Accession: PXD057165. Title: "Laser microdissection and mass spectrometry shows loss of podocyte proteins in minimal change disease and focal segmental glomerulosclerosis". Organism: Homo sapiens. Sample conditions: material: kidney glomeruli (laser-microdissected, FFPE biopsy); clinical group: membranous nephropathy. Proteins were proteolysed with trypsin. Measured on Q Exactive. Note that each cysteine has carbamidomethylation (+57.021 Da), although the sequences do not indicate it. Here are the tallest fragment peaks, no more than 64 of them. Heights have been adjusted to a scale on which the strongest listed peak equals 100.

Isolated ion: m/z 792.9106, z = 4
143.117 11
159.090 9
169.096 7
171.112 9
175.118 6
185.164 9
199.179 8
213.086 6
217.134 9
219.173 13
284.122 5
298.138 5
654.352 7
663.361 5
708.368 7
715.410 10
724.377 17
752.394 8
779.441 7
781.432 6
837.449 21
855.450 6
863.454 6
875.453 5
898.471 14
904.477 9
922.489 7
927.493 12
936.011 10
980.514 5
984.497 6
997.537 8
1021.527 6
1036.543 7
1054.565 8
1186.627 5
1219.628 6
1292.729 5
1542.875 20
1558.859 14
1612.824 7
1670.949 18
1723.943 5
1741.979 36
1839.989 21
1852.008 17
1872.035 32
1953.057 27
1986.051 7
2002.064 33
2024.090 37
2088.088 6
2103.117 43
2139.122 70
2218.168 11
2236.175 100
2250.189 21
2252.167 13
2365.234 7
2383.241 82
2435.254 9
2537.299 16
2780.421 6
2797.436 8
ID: VASNPYTWFTMEALEETWRNLQKIIK [probable, 90%]
Molecular formula: C146H222N36O41S | Calculated monoisotopic mass: 3167.6114 Da | Mass error: +0.6 ppm | Share of listed intensity explained: 25% | Source protein: Spectrin alpha chain, non-erythrocytic 1 (SPTAN1, Q13813) | Position in protein: 2162-2187
Fragment ions: {"a2+": 143.117, "W immonium": 159.090, "b2+": 171.112, "y12++": 779.441, "y15-NH3++": 927.493, "y15++": 936.011, "y13+": 1670.949, "y14-H2O+": 1723.943, "y14+": 1741.979, "y16+": 2002.064, "y17+": 2103.117, "y18+": 2250.189, "y20+": 2537.299, "y22-NH3+": 2780.421, "y22+": 2797.436}